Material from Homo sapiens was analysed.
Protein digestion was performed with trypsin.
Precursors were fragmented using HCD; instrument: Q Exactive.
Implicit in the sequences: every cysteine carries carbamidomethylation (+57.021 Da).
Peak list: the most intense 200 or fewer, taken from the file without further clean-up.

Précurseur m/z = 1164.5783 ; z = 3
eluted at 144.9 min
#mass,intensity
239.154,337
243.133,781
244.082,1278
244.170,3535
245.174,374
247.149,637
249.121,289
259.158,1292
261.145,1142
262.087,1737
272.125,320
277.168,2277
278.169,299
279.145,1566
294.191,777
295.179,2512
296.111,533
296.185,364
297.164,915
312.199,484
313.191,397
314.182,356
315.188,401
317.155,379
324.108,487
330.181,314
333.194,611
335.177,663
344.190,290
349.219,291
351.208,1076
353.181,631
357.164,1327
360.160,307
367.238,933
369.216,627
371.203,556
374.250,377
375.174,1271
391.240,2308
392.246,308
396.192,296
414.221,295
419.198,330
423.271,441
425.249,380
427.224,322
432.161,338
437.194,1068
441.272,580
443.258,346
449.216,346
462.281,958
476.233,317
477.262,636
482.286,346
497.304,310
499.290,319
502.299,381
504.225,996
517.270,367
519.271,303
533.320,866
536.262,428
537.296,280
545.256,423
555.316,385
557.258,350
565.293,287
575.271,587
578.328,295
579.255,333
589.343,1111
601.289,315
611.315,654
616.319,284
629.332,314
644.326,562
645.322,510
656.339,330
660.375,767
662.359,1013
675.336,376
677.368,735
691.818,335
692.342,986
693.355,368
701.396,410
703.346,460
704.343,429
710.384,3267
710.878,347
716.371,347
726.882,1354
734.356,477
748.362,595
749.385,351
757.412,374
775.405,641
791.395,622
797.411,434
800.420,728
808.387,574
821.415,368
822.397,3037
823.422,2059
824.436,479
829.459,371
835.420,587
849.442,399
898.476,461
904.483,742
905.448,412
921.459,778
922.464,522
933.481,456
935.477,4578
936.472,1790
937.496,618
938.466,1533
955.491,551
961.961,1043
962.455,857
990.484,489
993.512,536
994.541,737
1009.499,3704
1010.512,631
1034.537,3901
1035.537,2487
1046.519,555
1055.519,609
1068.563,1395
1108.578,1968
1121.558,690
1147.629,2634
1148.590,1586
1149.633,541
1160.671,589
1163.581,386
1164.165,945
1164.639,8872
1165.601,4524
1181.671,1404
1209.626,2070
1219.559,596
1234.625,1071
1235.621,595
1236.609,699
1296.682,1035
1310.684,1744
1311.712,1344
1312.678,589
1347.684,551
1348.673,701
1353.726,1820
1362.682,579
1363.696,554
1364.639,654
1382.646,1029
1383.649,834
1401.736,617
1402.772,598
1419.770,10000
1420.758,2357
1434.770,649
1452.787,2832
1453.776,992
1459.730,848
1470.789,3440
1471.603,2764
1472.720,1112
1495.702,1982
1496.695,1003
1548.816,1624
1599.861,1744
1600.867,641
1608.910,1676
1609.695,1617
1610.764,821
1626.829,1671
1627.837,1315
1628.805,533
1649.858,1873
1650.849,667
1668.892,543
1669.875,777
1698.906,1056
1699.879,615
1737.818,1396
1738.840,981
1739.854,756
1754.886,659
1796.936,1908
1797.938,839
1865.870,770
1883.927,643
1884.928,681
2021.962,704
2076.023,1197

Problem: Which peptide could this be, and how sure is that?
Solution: CTLEAGAMTFHYIIEQGVCYLVLCEAAFPK (99%)

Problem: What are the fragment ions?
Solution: [(244.082, "b2-H2O"), (244.170, "y2"), (245.174, "y2 isotope"), (262.087, "b2"), (272.125, "int(EAA)"), (357.164, "b3-H2O"), (375.174, "b3"), (391.240, "y3"), (392.246, "y3 isotope"), (414.221, "int(HYI)"), (419.198, "int(EAAF)"), (432.161, "int(CEAA)"), (462.281, "y4"), (504.225, "b4"), (533.320, "y5"), (536.262, "int(VCYL)"), (645.322, "y6-NH3"), (662.359, "y6"), (691.818, "b12^2"), (748.362, "b13^2"), (822.397, "y7"), (935.477, "y8"), (961.961, "b17^2"), (962.455, "b17^2 isotope"), (990.484, "y17-NH3^2"), (1034.537, "y9"), (1035.537, "y9 isotope"), (1147.629, "y10"), (1219.559, "b11"), (1310.684, "y11"), (1495.702, "b13"), (1496.695, "b13 isotope"), (1626.829, "y14"), (1627.837, "y14 isotope"), (1737.818, "b15"), (1754.886, "y15"), (1865.870, "b16"), (1883.927, "y16"), (1884.928, "y16 isotope"), (2021.962, "b18")]

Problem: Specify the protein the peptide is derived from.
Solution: Vesicle-trafficking protein SEC22b (SEC22B, O75396), residues 52 to 81.